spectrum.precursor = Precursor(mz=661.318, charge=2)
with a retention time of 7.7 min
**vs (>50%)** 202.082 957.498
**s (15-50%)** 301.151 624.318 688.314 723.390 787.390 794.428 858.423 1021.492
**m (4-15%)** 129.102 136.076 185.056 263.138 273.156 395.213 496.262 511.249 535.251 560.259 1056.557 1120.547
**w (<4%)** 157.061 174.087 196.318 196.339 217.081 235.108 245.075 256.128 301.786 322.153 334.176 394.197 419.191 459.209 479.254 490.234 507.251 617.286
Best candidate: SNVYAVQTHM(ox)R
Confidence: 0.99
Cleavages seen: 8 of 10 | Source protein: C2H2-type domain-containing protein (SMACR_01085, A0A8S8ZZ38) | Protein positions: 298-308 | Order not fixed by the main ion series: S1-N2, M10-R11
What each peak is: 202.082 is b2, 794.428 is y7-64, 301.151 is b3, 858.423 is y7, 1021.492 is y8, 723.390 is y6-64, 624.318 is y5-64, 787.390 is y6, 688.314 is y5, 560.259 is y4, 496.262 is y4-64, 136.076 is Y immonium, 535.251 is b5, 263.138 is int VY, 511.249 is y8^2+, 185.056 is b2-17, 395.213 is y3-64, 1120.547 is y9, 1056.557 is y9-64, 273.156 is a3, 322.153 is y2, 394.197 is y6^2+, 459.209 is y3, 235.108 is int YA, 174.087 is a2, 334.176 is int VYA, 617.286 is b6-17

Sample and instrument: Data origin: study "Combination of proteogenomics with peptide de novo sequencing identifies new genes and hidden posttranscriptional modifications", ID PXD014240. Sample source (organism): Sordaria macrospora. Conditions of this sample: strain: R19027 (wild type); genotype: wild type; genome: PRJNA391581; material: mycelium; time: 7 days; medium: BMM liquid medium; method: trypsin digestion, pH 8. The proteins underwent trypsin digestion.